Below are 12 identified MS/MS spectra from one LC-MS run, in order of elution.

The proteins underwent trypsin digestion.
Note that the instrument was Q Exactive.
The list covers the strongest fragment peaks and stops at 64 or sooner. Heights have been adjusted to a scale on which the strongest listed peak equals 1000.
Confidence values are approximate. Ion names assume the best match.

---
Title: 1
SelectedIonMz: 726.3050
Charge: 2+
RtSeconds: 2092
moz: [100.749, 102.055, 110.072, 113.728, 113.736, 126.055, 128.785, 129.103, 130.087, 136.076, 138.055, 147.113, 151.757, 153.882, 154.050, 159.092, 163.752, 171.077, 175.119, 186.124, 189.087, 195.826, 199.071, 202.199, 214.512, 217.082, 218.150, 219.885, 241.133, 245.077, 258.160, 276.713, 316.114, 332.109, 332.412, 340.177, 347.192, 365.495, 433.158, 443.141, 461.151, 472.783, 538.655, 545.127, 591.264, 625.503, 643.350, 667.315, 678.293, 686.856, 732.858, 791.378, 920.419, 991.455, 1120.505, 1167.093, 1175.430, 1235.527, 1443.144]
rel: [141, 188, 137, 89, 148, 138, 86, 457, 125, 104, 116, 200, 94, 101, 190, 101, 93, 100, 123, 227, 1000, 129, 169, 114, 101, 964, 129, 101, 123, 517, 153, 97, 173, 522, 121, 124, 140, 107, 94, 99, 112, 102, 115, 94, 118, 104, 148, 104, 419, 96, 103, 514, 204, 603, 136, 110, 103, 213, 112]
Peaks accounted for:
E immonium 102.055
y1-H2O 129.103
y1-NH3 130.087
y1 147.113
a2 189.087
b2-H2O 199.071
b2 217.082
y2 218.150
int(ED) 245.077
int(DEA) 316.114
b3 332.109
y3 347.192
a4 433.158
b4-H2O 443.141
b4 461.151
y5 591.264
y6 678.293
y7 791.378
y8 920.419
y9 991.455
y10 1120.505
y11 1235.527
Peptide call: SEDEAELSEDEAK [99%]
Modified residues: none | Residues whose order the peaks leave open: S1-E2, E9-D10

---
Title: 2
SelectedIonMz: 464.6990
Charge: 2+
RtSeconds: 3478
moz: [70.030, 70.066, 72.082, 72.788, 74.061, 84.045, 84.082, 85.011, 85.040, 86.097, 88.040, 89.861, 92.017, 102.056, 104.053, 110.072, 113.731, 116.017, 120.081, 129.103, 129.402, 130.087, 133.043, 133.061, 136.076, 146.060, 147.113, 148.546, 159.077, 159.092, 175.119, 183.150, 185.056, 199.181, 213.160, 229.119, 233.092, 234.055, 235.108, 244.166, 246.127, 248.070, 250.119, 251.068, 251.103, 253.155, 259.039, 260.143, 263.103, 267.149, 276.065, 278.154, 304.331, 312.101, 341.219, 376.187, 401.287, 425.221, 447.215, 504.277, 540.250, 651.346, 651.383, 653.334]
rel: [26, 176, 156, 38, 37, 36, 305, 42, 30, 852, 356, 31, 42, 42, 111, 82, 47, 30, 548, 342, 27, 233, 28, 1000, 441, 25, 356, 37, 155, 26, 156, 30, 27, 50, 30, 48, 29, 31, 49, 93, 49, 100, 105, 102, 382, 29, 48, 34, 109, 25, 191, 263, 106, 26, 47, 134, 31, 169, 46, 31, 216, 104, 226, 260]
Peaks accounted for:
K-NH3 immonium 84.082
L/I immonium 86.097
a1 88.040
M immonium 104.053
F immonium 120.081
y1-H2O 129.103
y1-NH3 130.087
C(cam) immonium 133.043
y1 147.113
int(ID) 229.119
int(DF-CO) 235.108
a2 248.070
y2-H2O 260.143
int(DF) 263.103
b2 276.065
y2 278.154
int(IDF) 376.187
y3 425.221
y4 540.250
y5 653.334
Peptide call: DC(+57.02)IDFMK [98%]
Modified residues: carbamidomethylation on C2 | Residues whose order the peaks leave open: D1-C2

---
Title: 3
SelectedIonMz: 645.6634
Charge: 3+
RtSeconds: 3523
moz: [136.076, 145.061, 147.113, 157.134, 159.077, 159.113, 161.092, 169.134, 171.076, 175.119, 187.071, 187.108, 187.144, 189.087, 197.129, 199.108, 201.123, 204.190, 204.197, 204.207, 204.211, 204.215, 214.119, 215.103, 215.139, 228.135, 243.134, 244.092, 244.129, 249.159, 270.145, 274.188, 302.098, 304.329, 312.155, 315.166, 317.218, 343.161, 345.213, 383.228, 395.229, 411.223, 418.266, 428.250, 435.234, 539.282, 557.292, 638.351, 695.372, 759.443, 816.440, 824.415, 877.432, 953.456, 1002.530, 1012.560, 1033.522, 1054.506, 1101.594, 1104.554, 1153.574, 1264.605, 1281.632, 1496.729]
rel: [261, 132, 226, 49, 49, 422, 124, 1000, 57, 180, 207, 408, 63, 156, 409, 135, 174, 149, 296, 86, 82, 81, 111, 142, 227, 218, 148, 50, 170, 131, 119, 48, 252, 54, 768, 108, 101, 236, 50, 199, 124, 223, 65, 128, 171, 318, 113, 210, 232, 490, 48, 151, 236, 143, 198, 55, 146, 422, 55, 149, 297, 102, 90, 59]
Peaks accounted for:
b2 145.061
y1 147.113
b3 244.129
y3 395.229
y5 638.351
y6 695.372
y7 824.415
y8 953.456
y9 1054.506
y10 1153.574
y11-NH3 1264.605
y11 1281.632
Peptide call: SGVPVDVQVTEEGKDTFK [99%]
Modified residues: none | Residues whose order the peaks leave open: S1-G2, P4-V7, K14-D15, T16-F17
Probable second peptide in the scan: TSVNEPMLTGIK, charge 2, m/z 645.34; its peaks: b2 189.087, y3 317.218, y4 418.266, y7 759.443, y9 1002.530, y10 1101.594

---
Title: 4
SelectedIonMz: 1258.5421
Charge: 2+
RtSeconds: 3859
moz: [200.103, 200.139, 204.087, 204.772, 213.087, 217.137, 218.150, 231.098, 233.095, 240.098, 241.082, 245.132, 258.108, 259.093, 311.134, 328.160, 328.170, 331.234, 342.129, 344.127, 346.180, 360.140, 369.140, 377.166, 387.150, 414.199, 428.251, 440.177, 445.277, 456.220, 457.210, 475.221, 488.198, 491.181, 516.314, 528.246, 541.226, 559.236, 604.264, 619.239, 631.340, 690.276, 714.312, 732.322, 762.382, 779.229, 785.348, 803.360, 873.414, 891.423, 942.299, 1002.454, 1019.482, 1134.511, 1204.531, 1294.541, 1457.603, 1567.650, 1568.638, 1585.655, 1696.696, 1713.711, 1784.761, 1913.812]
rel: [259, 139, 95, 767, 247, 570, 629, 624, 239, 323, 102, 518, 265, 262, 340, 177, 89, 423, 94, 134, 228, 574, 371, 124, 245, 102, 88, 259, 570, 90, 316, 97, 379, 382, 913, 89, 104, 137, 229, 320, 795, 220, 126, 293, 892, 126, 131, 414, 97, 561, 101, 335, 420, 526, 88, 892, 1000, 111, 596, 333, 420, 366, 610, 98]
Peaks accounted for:
int(QA) 200.103
y2-H2O 200.139
int(TE-H2O) 213.087
a2 217.137
y2 218.150
int(TE) 231.098
int(MT) 233.095
int(EQ-H2O) 240.098
int(EE-H2O) 241.082
b2 245.132
int(EQ) 258.108
int(EE) 259.093
int(QAQ) 328.160
b3-H2O 328.170
y3 331.234
int(TEE-H2O) 342.129
b3 346.180
int(TEE) 360.140
int(EEQ-H2O) 369.140
int(EEQ) 387.150
int(DANL) 414.199
y4-NH3 428.251
y4 445.277
int(QAQQ) 456.220
b4-H2O 457.210
b4 475.221
int(TEEQ) 488.198
int(MTEE) 491.181
y5 516.314
b5 604.264
y6 631.340
b6-H2O 714.312
b6 732.322
y7 762.382
b7-H2O 785.348
b7 803.360
y8-H2O 873.414
y8 891.423
y9-NH3 1002.454
y9 1019.482
y10 1134.511
b10-H2O 1204.531
y11 1294.541
y12 1457.603
y13-H2O 1567.650
y13-NH3 1568.638
y13 1585.655
y14-NH3 1696.696
y14 1713.711
y15 1784.761
Peptide call: IMTEEQAQQYC(+57.02)DQEMDANLAK [99%]
Modified residues: carbamidomethylation on C11 | Residues whose order the peaks leave open: I1-M2, A20-K21

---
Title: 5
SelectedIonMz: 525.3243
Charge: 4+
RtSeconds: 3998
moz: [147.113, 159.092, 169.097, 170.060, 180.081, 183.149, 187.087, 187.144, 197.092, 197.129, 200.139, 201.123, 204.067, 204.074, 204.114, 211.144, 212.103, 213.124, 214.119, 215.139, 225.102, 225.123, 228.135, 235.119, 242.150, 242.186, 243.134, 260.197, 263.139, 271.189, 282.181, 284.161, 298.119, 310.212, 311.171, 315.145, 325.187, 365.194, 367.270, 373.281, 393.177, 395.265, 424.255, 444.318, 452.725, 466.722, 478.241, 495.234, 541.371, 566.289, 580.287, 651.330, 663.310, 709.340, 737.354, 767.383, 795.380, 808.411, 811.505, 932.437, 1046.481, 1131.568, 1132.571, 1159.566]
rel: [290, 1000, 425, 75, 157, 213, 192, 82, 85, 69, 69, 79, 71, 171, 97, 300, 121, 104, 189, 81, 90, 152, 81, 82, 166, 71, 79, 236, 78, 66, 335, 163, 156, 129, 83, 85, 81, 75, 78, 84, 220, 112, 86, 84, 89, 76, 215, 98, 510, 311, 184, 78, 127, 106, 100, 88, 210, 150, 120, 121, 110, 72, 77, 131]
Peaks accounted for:
y1 147.113
y3++ 187.144
b2-NH3 197.092
b2 214.119
y2-H2O 242.186
y2 260.197
y5++ 271.189
b3 311.171
y3 373.281
b4 424.255
y4 444.318
y5 541.371
Peptide call: VNPLVKPRPPSATSIPAILK [90%]
Modified residues: none | Residues whose order the peaks leave open: V1-N2, V5-I15

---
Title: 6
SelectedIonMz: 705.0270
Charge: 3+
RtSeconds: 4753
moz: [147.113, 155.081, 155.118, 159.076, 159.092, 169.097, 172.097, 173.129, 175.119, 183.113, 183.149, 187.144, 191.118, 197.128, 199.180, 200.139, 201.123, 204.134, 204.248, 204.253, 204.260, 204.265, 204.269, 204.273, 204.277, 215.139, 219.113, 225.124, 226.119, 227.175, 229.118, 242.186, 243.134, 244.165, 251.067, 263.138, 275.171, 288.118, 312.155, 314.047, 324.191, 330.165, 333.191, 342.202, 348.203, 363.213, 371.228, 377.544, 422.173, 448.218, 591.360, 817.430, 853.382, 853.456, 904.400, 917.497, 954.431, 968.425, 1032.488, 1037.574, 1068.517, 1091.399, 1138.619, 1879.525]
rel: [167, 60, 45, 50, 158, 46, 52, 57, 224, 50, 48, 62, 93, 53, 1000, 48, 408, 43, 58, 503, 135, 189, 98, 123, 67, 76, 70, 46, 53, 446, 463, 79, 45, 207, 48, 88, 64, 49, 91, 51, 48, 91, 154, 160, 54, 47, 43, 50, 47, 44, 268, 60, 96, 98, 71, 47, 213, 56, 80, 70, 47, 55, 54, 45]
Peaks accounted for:
y1 147.113
y3++ 191.118
a2 199.180
b2 227.175
y2 244.165
int(TDA) 288.118
int(ITD-H2O) 312.155
int(ITD) 330.165
int(PIH) 348.203
y3-H2O 363.213
y5 591.360
y7 853.456
b9 904.400
y9 1037.574
y10 1138.619
Peptide call: LITDAAGM(+15.99)DATALFDPIHPK [90%]
Modified residues: oxidation on M8 | Residues whose order the peaks leave open: T3-D9, A12-L13, F14-D15, P16-I17

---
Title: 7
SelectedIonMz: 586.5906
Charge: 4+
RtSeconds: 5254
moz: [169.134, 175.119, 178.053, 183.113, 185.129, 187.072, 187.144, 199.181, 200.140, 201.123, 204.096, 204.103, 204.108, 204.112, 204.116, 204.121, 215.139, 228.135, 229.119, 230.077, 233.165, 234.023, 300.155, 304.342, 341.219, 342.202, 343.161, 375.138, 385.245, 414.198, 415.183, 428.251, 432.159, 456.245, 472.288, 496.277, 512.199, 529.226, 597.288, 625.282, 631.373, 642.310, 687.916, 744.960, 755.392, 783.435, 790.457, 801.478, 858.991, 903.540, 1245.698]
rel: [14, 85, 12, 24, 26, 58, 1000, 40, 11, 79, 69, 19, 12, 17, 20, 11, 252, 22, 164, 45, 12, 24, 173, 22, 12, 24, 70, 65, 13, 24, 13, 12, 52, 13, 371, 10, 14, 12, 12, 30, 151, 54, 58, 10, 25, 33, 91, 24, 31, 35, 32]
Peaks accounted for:
y1 175.119
int(AL) 185.129
int(DA) 187.072
a2 187.144
int(ID-CO) 201.123
b2 215.139
y4-NH3++ 228.135
int(ID) 229.119
int(DN) 230.077
int(IDA) 300.155
int(NII) 341.219
int(LID) 342.202
int(LDN) 343.161
int(ALDN) 414.198
int(DALD) 415.183
int(LDNI) 456.245
y4 472.288
b5-H2O 496.277
y11++ 631.373
y12++ 687.916
y7 783.435
y14++ 801.478
y15++ 858.991
Peptide call: TLIDALDNIIPPKRPVDSPLR [90%]
Modified residues: none | Residues whose order the peaks leave open: T1-L2, I3-L6, N8-I9, P11-R14, P15-D17, S18-L20

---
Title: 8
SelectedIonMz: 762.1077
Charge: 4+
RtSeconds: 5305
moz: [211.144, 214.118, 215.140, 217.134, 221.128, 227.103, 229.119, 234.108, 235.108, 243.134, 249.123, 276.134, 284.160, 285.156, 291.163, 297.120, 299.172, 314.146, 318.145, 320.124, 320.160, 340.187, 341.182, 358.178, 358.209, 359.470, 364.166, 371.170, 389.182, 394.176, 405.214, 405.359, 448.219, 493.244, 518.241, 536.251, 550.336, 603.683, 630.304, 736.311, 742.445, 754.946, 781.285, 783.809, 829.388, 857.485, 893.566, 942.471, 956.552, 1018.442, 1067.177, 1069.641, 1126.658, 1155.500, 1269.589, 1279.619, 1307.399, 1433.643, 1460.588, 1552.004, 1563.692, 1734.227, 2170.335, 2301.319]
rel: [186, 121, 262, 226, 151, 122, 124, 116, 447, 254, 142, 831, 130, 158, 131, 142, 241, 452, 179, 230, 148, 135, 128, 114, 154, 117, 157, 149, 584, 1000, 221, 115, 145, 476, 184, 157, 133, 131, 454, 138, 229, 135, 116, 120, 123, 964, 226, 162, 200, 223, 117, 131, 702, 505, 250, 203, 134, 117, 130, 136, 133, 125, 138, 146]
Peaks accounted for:
b2 235.108
int(AQV) 299.172
int(NAQ) 314.146
int(FTA) 320.160
b3-H2O 364.166
y3 394.176
int(TAFQ) 448.219
y4 493.244
b5-H2O 536.251
y5 630.304
b7 829.388
b8 942.471
y8 1018.442
y9 1155.500
Peptide call: FSFTAFQIENAQVMYLHC(+57.02)EVHVC(+57.02)SK [90%]
Modified residues: carbamidomethylation on C18 and carbamidomethylation on C23 | Residues whose order the peaks leave open: F1-S2, F3-Q7, E9-L16, C18-V20, C23-K25

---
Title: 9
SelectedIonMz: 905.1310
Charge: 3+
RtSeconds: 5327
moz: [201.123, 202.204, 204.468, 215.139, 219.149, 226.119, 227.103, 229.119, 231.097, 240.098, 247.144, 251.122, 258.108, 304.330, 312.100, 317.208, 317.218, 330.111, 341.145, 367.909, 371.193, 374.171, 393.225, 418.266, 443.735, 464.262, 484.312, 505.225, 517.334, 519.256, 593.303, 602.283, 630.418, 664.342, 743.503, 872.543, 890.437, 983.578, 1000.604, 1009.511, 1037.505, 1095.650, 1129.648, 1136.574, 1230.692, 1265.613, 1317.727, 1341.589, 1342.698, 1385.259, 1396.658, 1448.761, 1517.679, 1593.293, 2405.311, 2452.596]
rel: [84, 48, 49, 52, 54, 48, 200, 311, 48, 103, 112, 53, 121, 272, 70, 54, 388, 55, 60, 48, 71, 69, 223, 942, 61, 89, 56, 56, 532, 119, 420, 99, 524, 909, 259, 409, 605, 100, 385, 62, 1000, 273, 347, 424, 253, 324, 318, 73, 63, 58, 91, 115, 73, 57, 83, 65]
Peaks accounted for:
y4-NH3++ 201.123
int(FV-CO) 219.149
int(PE) 227.103
int(VE) 229.119
int(TE) 231.097
int(EQ-H2O) 240.098
int(FV) 247.144
int(EQ) 258.108
y3 317.218
int(QEI) 371.193
int(PEF) 374.171
b4 393.225
y4 418.266
b5 464.262
y5 517.334
b10++ 519.256
b6 593.303
int(PEFVE) 602.283
y6 630.418
b7 664.342
y7 743.503
y8 872.543
b9 890.437
y9-NH3 983.578
y9 1000.604
a10 1009.511
b10 1037.505
y10 1129.648
b11 1136.574
y11 1230.692
b12 1265.613
y12 1317.727
b13 1396.658
y13 1448.761
Peptide call: AAIHAEAPEFVEMSTEQEILVTGIK [99%]
Modified residues: none | Residues whose order the peaks leave open: A1-H4, P8-E9, G23-K25

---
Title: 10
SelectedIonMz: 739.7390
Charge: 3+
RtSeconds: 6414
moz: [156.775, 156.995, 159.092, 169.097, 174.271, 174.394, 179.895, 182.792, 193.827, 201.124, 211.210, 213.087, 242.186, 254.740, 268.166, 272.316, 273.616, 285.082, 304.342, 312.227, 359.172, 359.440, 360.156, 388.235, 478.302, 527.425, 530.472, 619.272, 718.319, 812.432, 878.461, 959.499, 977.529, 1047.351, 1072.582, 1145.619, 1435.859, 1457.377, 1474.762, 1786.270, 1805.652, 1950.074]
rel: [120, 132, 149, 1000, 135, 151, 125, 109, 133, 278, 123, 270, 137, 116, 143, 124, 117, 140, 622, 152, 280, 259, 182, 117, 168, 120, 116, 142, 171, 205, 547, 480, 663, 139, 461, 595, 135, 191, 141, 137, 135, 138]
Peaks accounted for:
b2 242.186
int(PAV) 268.166
int(PFN) 359.172
int(PDF) 360.156
y4 478.302
int(PFNPDF) 718.319
b7 812.432
y8 878.461
b8 959.499
y9 977.529
b9 1072.582
y11 1145.619
Peptide call: LKPFNPDFIPAVGDIDAFLK [90%]
Modified residues: none | Residues whose order the peaks leave open: L1-K2, P3-D7, P10-A11, G13-D16, A17-K20

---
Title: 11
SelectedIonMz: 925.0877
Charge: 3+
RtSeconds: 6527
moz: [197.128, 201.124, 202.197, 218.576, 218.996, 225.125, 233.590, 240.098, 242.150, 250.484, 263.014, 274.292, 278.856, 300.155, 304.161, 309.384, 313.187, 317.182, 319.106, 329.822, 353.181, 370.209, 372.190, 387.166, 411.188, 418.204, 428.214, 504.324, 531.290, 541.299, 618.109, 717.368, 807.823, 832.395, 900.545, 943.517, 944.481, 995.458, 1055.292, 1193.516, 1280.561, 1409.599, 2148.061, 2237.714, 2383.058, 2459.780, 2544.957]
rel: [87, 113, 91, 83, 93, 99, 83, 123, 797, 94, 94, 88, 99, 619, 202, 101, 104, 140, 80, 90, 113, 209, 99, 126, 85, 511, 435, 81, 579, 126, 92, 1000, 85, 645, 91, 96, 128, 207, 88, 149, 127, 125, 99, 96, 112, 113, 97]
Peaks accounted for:
int(LQ) 242.150
b3 300.155
y2 304.161
int(ALQ) 313.187
int(QLQ) 370.209
b4-NH3 411.188
y3 418.204
b4 428.214
y4 531.290
b5 541.299
y5 717.368
y6 832.395
b8 944.481
y7 995.458
y9-CH4SO 1193.516
y11-CH4SO 1409.599
Peptide call: DALQLQQFIQDSEDM(+15.99)YDWLNER [90%]
Modified residues: oxidation on M15 | Residues whose order the peaks leave open: D1-L3, Q6-F8, I9-M15, E21-R22

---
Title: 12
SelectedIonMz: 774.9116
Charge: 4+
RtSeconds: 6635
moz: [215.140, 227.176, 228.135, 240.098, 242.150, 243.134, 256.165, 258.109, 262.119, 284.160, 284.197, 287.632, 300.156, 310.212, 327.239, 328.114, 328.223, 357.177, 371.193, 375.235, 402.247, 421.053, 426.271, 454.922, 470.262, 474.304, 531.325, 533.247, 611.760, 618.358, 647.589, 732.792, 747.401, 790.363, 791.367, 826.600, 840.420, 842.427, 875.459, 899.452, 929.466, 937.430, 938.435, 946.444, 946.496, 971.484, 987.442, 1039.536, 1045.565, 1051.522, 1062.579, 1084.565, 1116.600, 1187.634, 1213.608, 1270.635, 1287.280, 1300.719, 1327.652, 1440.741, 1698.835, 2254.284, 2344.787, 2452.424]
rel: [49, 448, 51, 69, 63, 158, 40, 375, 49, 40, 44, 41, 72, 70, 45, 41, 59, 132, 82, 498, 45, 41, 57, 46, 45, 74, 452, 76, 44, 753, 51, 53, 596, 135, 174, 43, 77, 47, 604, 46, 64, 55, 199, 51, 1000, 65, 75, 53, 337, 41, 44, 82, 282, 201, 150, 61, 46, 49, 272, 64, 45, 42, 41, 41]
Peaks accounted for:
int(LT) 215.140
b2 227.176
int(GGL) 228.135
int(QE-H2O) 240.098
int(AAV) 242.150
int(LE) 243.134
int(LAA) 256.165
int(QE) 258.109
int(AVL) 284.197
int(LEG) 300.156
b3-H2O 310.212
b3 328.223
int(LEGG) 357.177
int(LGEA) 371.193
y3 375.235
y4 474.304
y5 531.325
y6 618.358
y7 747.401
b16-H2O++ 840.420
y8 875.459
y9-NH3 929.466
y9 946.496
b8 971.484
y10 1045.565
b9 1084.565
y11 1116.600
y12 1187.634
b10 1213.608
b11 1270.635
y13 1300.719
b12 1327.652
b13 1440.741
Peptide call: ILTVEDHYLEGGLGEAVLAAVAQESGVTVR [99%]
Modified residues: none | Residues whose order the peaks leave open: V4-Y8, G14-V17, T28-R30